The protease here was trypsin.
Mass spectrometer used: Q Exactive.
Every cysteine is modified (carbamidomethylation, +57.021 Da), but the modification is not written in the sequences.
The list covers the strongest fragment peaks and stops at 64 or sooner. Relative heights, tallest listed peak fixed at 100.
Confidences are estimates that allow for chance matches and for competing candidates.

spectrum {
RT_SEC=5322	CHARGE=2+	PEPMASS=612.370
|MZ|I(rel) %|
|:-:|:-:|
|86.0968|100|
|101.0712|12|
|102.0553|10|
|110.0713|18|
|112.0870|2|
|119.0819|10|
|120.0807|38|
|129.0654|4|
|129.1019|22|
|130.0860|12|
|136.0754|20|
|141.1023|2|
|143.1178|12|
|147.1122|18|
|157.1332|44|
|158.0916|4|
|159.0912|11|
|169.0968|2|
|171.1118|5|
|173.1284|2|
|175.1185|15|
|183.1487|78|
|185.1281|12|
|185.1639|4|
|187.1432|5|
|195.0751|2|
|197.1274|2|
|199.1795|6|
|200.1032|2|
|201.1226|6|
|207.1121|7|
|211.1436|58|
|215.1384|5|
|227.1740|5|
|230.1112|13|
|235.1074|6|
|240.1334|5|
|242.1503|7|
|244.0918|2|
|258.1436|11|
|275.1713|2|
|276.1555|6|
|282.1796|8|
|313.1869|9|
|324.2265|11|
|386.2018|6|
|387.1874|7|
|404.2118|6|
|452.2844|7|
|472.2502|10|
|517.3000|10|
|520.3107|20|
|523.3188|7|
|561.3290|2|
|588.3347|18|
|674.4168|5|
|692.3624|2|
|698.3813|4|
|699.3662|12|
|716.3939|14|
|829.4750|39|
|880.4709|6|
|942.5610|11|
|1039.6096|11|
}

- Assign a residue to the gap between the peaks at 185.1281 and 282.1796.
  Gap: 97.0515 | Match: proline (P) | Residue mass: 97.0528

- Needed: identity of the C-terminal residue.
  K = lysine.

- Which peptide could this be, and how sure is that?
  {"ALPLLQALQEK": "high, 99%"}

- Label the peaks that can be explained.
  {"147.1122": "y1", "276.1555": "y2", "404.2118": "y3", "517.3000": "y4", "588.3347": "y5", "716.3939": "y6", "829.4750": "y7", "942.5610": "y8", "1039.6096": "y9", "520.3107": "y9++", "185.1281": "b2", "282.1796": "b3", "129.1019": "y1-H2O", "130.0860": "y1-NH3", "258.1436": "y2-H2O", "386.2018": "y3-H2O", "387.1874": "y3-NH3", "698.3813": "y6-H2O", "699.3662": "y6-NH3", "157.1332": "a2", "183.1487": "internal-LP-CO", "199.1795": "internal-LL-CO", "200.1032": "internal-QA", "211.1436": "internal-LP", "227.1740": "internal-LL", "242.1503": "internal-LQ", "313.1869": "internal-LQA", "324.2265": "internal-LPL", "452.2844": "internal-PLLQ", "86.0968": "L/I immonium", "101.0712": "Q immonium", "102.0553": "E immonium"}

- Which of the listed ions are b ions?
  b2 and b3.

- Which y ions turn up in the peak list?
  y1, y2, y3, y4, y5, y6, y7, y8 and y9.

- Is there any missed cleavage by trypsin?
  There are none.